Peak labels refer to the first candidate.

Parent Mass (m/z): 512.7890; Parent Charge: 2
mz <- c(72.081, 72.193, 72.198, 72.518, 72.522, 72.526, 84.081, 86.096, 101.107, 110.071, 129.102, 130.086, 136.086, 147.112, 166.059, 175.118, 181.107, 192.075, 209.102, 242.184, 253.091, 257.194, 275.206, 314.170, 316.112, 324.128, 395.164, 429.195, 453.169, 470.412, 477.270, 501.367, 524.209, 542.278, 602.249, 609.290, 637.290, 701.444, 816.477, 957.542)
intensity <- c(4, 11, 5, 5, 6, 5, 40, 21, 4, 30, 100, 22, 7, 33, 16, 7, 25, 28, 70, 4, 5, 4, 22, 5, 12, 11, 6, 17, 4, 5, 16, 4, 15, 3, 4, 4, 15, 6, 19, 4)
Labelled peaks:
84.081 → immonium K-NH3
86.096 → immonium L/I
101.107 → immonium K
110.071 → immonium H
129.102 → y1-H2O
130.086 → y1-NH3
147.112 → y1
181.107 → a2
209.102 → b2
242.184 → int(IK)
253.091 → int(HD)
257.194 → y2-H2O
275.206 → y2
314.170 → int(AEL)
316.112 → int(DAE)
324.128 → b3
395.164 → b4
429.195 → int(DAEL)
453.169 → int(HDAE)
477.270 → y8^2+
501.367 → y4
524.209 → b5
609.290 → a6
637.290 → b6
701.444 → y6
816.477 → y7
Proposed sequence: AHDAELIKK - near certain, 99%
Elemental formula: C45H77N13O14 | Monoisotopic mass: 1023.5713 Da | Source protein: Isocitrate dehydrogenase [NADP] (idh, A0A0K2G8E9) | Precursor neutral mass: 1023.563 Da | Order not shown by the fragments: none

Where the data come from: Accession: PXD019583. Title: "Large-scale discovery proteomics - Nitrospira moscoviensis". organism=Nitrospira moscoviensis. Protease: trypsin. Source instrument: Q Exactive.